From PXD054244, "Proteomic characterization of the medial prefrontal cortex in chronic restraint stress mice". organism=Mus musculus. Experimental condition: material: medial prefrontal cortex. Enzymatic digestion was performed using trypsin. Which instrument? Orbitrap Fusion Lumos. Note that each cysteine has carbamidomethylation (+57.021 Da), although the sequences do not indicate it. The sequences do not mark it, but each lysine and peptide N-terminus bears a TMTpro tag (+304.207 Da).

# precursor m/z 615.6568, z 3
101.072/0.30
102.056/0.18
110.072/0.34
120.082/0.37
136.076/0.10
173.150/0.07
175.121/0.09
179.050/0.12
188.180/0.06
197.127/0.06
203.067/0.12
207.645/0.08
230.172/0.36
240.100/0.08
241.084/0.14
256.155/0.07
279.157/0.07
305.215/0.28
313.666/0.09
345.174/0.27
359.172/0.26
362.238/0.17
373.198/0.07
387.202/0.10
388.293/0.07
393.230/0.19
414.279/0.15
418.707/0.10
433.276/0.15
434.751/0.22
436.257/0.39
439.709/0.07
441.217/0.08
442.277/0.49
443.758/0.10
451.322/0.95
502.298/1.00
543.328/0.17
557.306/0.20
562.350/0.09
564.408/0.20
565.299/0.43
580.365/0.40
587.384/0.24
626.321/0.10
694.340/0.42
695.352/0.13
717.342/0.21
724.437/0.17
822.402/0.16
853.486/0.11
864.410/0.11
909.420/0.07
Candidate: MEEQSDQLEK, near certain
Modifications: only the fixed ones; Chemical formula: C65[13C]14H131N15[15N]4O28S; Calculated mass: 1843.9483 Da; Explained intensity: 33%; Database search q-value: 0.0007; Taxon: Mus musculus; Precursor neutral mass: 1843.949 Da; Stretches of unproven order: S5-L8
Peaks accounted for: y1 = 451.322; b2 = 565.299; b3 = 694.340; y2 = 580.365; b1 = 436.257; imm. Q = 101.072; whole tag = 305.215; imm. E = 102.056; b4 = 822.402; y2-H2O = 562.350